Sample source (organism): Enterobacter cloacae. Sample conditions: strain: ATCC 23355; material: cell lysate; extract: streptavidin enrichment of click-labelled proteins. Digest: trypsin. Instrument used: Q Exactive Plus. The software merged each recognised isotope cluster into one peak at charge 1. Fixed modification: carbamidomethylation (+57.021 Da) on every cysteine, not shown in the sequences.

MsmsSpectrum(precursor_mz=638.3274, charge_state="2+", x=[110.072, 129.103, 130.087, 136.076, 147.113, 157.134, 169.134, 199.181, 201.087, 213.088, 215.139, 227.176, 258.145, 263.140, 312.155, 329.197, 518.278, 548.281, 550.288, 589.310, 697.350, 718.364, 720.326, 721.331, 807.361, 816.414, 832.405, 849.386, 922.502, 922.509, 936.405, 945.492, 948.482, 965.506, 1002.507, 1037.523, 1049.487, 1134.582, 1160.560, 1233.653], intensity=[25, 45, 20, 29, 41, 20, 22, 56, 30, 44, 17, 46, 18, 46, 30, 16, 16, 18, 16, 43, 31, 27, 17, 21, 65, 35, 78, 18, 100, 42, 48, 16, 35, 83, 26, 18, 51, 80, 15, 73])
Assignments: 548.28 [y5], 720.33 [y7 +GD], 807.36 [y8 +S], 936.41 [y9 +E], 1049.49 [y10 +I], 227.18 [b2 +LI], 199.18 [a2]
Best match: LIIESGDSAQSR
Chance of being right: 0.90
PTMs: none
Formula: C52H90N16O21
Monoisotopic mass: 1274.6466 Da
Cleavages seen: 5 of 11
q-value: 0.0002
Precursor neutral mass: 1274.640 Da
Residues whose order the peaks leave open: G6-D7, S8-R12